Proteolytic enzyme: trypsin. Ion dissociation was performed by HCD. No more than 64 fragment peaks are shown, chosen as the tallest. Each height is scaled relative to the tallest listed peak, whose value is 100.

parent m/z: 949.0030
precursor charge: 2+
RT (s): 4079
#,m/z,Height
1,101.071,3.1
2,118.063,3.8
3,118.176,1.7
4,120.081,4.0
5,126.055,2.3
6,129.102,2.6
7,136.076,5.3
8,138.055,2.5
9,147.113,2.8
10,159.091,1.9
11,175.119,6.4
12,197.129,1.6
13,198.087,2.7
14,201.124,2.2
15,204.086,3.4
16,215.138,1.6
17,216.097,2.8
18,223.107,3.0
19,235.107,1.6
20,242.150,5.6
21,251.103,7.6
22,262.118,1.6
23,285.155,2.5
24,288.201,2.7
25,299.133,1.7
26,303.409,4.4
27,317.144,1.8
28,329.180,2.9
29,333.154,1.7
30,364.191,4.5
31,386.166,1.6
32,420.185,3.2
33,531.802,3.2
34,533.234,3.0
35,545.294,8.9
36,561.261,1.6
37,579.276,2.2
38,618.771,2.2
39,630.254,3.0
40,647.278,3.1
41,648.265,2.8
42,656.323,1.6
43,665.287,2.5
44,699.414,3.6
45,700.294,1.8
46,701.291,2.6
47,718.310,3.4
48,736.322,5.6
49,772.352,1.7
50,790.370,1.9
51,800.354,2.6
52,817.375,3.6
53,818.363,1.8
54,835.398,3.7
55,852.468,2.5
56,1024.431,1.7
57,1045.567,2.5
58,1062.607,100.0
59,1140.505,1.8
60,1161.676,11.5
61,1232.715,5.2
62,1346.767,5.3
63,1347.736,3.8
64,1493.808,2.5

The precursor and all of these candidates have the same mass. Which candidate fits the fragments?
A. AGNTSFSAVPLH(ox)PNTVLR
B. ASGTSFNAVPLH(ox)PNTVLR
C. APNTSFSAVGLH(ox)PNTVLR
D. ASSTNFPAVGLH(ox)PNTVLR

ASGTSFNAVPLH(ox)PNTVLR, choice B.

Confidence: probable, 85%
Ions assigned: 1062.607 is y9; 1161.676 is y10; 175.119 is y1; 736.322 is b8; 1346.767 is y12; 1232.715 is y11; 120.081 is imm F; 835.398 is b9; 699.414 is y6; 817.375 is b9-H2O; 718.310 is b8-H2O; 420.185 is SFNA internal; 531.802 is y9^2; 647.278 is b7-H2O; 533.234 is b6-H2O; 216.097 is b3; 648.265 is b7-NH3; 288.201 is y2; 198.087 is b3-H2O; 1493.808 is y13; 285.155 is NAV internal; 665.287 is b7; 852.468 is y7; 1045.567 is y9-NH3; 201.124 is TV internal; 818.363 is b9-NH3; 317.144 is b4; 333.154 is FNA internal; 299.133 is b4-H2O; 386.166 is b5-H2O; 235.107 is SF internal; 262.118 is FN internal; 197.129 is VP internal